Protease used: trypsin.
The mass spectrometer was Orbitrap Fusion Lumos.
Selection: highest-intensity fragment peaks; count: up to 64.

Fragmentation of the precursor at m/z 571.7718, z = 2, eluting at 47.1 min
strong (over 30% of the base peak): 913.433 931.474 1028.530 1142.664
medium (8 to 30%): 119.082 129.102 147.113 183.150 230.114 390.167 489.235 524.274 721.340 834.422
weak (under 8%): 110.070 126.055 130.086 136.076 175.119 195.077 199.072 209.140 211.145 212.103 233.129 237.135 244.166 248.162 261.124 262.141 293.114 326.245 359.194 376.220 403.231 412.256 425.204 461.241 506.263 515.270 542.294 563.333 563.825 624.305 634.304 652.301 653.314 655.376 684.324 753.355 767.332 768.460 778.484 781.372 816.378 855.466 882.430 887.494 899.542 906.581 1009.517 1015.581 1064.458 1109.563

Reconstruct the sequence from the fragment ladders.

Precursor at m/z 571.7718 and 2+, hence neutral mass 1141.529 Da.

The y ions, taken from the C-terminus, build up from water plus a proton (19.018):
y1 147.113: +128.095 = K
y2 262.141: +115.028 = D
y3 425.204: +163.063 = Y
y4 524.274: +99.070 = V
y5 653.314: +129.040 = E
y6 816.378: +163.064 = Y
y7 913.433: +97.055 = P
End of the y ladder to MH+: 229.10 = tentatively Q + T, order unknown

So far the sequence reads <gap 229.10>PYEVYDK, with masses in place of the unread parts.

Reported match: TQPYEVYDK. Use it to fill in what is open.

229.10: TQ, 229.106 by calculation
Its calculated mass is 1141.529 Da, and the precursor gives 1141.529.

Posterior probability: 99%
Assigned peaks: {"129.102": "y1-H2O", "130.086": "y1-NH3", "136.076": "imm. Y", "147.113": "y1", "212.103": "b2-H2O", "230.114": "b2", "262.141": "y2", "425.204": "y3", "506.263": "y4-H2O", "524.274": "y4", "653.314": "y5", "816.378": "y6", "913.433": "y7"}
Probable second peptide in the scan: IPPLSEEQTK, charge 2, m/z 571.31; its peaks: b2 211.145, y2 248.162, y3 376.220, y5 634.304, y6 721.340, y7 834.422, y8 931.474, y9 1028.530